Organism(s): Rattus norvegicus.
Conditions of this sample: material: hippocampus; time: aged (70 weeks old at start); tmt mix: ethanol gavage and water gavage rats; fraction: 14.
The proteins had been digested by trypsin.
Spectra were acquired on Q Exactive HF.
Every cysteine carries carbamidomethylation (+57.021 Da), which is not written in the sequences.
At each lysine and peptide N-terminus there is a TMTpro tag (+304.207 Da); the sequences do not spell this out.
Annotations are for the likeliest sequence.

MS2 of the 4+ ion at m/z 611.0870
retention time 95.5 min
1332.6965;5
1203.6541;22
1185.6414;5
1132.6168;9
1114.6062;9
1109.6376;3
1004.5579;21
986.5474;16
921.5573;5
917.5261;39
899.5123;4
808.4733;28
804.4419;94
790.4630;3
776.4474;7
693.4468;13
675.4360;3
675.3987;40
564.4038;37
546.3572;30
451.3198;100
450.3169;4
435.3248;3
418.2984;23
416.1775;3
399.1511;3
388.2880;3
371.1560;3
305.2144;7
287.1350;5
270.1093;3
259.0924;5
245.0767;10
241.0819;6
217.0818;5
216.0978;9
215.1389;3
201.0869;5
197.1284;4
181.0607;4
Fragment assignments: int TI-H2O 197.1284, int AE 201.0869, int TI 215.1389, int SQ 216.0978, int ES 217.0818, int EE-H2O 241.0819, int DE 245.0767, int EE 259.0924, int SQA 287.1350, intact tag 305.2144, int SQAE 416.1775, b1 418.2984, y1 451.3198, b2 546.3572, y2 564.4038, b3 675.3987, y3-H2O 675.4360, y3 693.4468, a4 776.4474, y4-H2O 790.4630, b4 804.4419, y4 808.4733, b5-H2O 899.5123, b5 917.5261, y5 921.5573, b6-H2O 986.5474, b6 1004.5579, y7 1109.6376, b7-H2O 1114.6062, b7 1132.6168, b8-H2O 1185.6414, b8 1203.6541, b9 1332.6965
Best match: LQEELSQAESTIDELK
Assignment confidence: 99%
Also possible: -
Modifications: only the fixed ones; Formula: C93[13C]14H179N21[15N]4O38; Calculated mass: 2440.3194 Da; Intensity explained: 96%; Bond coverage: 14 of 15; Measured neutral mass: 2440.319 Da; Residues whose order the peaks leave open: S10-T11